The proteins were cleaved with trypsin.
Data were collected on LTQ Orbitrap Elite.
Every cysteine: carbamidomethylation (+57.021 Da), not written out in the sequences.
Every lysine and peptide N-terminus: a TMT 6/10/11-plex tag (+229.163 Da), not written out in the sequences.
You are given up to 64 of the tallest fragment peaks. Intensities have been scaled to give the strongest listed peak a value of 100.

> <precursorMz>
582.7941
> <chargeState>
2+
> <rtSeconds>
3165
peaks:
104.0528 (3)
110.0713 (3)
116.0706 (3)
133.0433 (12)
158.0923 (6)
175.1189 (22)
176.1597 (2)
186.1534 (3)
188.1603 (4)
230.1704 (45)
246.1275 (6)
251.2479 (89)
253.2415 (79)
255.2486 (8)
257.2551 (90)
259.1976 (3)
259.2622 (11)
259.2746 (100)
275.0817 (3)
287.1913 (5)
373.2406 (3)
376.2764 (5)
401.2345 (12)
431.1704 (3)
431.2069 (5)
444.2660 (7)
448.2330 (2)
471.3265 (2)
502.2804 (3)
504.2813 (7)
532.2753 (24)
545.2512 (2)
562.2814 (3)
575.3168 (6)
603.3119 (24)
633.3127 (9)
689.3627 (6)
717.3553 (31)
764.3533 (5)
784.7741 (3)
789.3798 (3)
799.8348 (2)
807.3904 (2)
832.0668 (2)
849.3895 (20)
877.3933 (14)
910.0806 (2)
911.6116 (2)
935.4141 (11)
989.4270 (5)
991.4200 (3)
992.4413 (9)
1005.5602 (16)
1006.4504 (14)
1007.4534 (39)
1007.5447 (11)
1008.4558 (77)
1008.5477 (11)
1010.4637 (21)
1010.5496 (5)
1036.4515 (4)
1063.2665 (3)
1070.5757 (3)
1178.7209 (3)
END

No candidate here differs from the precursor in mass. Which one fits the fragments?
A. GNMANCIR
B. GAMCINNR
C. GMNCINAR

A, that is, GNMANCIR. For the b and y ions, the match counts are 11 for A, 2 for B and 4 for C.

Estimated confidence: high
What each peak is:
104.05  immonium M
133.04  immonium C(cam)
158.09  y1-NH3
175.12  y1
230.17  whole tag
259.20  a1
287.19  b1
373.24  a2
401.23  b2
431.21  y3-NH3
448.23  y3
504.28  a3
532.28  b3
545.25  y4-NH3
562.28  y4
575.32  a4
603.31  b4
633.31  y5
689.36  a5
717.36  b5
764.35  y6
849.39  a6
877.39  b6